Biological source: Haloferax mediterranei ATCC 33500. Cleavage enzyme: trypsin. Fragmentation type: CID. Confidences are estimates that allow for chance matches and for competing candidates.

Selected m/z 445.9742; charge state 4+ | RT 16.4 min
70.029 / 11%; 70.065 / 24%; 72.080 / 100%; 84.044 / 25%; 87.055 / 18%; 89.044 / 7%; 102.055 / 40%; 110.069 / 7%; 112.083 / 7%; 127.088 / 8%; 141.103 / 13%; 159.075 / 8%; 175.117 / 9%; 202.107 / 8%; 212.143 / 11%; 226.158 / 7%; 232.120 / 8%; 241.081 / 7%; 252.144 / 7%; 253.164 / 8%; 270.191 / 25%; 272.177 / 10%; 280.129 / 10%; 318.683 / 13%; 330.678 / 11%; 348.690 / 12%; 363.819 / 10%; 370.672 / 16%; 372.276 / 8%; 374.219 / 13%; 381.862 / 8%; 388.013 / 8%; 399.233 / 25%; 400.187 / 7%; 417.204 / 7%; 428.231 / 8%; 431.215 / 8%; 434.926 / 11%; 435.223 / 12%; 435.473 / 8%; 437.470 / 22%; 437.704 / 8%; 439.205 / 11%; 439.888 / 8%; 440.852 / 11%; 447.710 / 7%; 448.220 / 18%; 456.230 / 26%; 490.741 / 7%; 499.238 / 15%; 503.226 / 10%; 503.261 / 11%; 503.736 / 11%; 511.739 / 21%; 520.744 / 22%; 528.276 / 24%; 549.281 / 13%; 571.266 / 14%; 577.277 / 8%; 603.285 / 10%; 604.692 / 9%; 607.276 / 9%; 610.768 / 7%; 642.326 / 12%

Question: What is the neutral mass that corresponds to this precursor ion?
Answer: 1779.868 Da. Working: subtract the proton mass 1.00728 from the m/z, then multiply by 4.

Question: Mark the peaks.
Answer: 72.08 [V immonium], 102.06 [E immonium], 456.23 [y7^2+], 270.19 [b2], 399.23 [b3], 84.04 [E-18 immonium], 528.28 [b4], 520.74 [y8^2+], 511.74 [y8-18^2+], 87.06 [N immonium], 370.67 [y6^2+], 374.22 [y3], 642.33 [b5], 603.29 [y5], 175.12 [y1], 253.16 [b2-17], 127.09 [b2-17^2+], 110.07 [H immonium], 447.71 [y7-17^2+]

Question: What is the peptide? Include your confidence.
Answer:
#1 RLEENVEK[+43.0058]HNDQAR 0.90

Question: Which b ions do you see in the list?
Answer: b2, b3, b4 and b5.

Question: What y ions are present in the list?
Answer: y1, y3, y5, y6, y7 and y8.

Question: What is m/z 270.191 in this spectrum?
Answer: Peak m/z 270.191 -> b2: the first 2 residues (RL), charge 1+.

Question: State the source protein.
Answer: Phage-shock protein (pspA, I3R7X6), residues 63 to 76.